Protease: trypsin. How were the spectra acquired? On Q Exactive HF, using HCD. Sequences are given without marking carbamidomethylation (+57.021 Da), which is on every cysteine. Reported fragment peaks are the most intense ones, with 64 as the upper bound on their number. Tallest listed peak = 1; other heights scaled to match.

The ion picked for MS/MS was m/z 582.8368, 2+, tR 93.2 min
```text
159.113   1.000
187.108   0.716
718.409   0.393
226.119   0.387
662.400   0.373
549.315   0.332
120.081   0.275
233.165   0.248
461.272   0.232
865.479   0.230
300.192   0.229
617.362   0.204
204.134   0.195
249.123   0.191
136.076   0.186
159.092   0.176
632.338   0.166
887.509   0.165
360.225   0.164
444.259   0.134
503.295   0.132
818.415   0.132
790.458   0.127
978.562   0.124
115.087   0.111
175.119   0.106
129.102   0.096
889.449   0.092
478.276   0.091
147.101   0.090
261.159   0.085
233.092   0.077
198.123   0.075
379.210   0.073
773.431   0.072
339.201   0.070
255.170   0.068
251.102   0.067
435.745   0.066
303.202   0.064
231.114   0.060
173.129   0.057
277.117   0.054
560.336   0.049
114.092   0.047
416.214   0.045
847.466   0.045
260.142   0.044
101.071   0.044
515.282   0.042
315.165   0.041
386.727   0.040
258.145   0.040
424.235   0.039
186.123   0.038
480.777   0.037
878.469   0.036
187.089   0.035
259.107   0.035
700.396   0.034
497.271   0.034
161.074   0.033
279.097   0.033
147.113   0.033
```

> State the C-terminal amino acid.
Lysine, written K.

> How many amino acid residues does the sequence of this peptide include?
Number of residues: 12.

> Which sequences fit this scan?
SVLFTGVTGVGK (99%)

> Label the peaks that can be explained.
- a2, 159.113
- b2, 187.108
- y8, 718.409
- imm(F), 120.081
- int(LF-CO), 233.165
- y5, 461.272
- y9, 865.479
- b3, 300.192
- y7, 617.362
- y2, 204.134
- int(FT), 249.123
- y4, 360.225
- y10, 978.562
- y1-H2O, 129.102
- int(LF), 261.159
- y3, 303.202
- int(FT-H2O), 231.114
- y6, 560.336
- y9-H2O, 847.466
- int(GVTG), 315.165
- int(TGV), 258.145
- y9-H2O(2+), 424.235
- y2-H2O, 186.123
- y10-H2O(2+), 480.777
- y8-H2O, 700.396
- y1, 147.113
Apparently also in the isolation window: YDPQIAVFGR [z=2] - y1 175.119, b2 279.097, y3 379.210, y4 478.276, y5 549.315, y6 662.400, y7 790.458, y8 887.509